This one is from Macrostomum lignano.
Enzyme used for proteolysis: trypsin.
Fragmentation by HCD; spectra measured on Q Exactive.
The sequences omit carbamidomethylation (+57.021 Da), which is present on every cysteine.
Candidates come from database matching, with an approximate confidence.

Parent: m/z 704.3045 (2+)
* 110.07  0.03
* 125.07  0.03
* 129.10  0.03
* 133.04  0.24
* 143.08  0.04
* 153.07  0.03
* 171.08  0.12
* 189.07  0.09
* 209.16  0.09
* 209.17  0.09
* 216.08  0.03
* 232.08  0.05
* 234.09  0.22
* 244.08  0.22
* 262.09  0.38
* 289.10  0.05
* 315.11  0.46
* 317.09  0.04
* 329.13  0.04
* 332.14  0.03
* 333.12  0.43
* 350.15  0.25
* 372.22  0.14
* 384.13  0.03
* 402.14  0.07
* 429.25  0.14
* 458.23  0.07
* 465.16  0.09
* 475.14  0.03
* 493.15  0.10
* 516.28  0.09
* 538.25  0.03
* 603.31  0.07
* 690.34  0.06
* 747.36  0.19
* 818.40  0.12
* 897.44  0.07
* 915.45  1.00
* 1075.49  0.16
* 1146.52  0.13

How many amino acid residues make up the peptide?
Number of residues: 15.

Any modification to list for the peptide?
None to report.

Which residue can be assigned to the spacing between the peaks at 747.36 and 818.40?
Measured gap 71.04 versus residue mass 71.04: a match to alanine (A).

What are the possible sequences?
1. CTACPAGSSSGPGAK 99%

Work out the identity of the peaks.
y4 = 372.22; y5 = 429.25; y6 = 516.28; y7 = 603.31; y8 = 690.34; y9 = 747.36; y10 = 818.40; y11 = 915.45; y11²⁺ = 458.23; y12 = 1075.49; y12²⁺ = 538.25; y13 = 1146.52; b2 = 262.09; b3 = 333.12; b4 = 493.15; y1-H2O = 129.10; y11-H2O = 897.44; b2-H2O = 244.08; b3-H2O = 315.11; b4-H2O = 475.14; a1 = 133.04; a2 = 234.09; a4 = 465.16; int AC = 232.08; int ACP = 329.13

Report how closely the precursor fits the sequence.
The error is +1.8 ppm relative to the theoretical m/z of 704.3032.

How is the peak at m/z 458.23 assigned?
That peak, m/z 458.23, is y11²⁺: the last 11 residues (PAGSSSGPGAK), charge 2+.

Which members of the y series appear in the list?
y4, y5, y6, y7, y8, y9, y10, y11, y12 and y13.

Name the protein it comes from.
Tyrosine-protein kinase ephrin type A/B receptor-like domain-containing protein (BOX15_Mlig000890g4, A0A267FZ56), residues 796 to 810 (other genes whose proteins hold it: 2).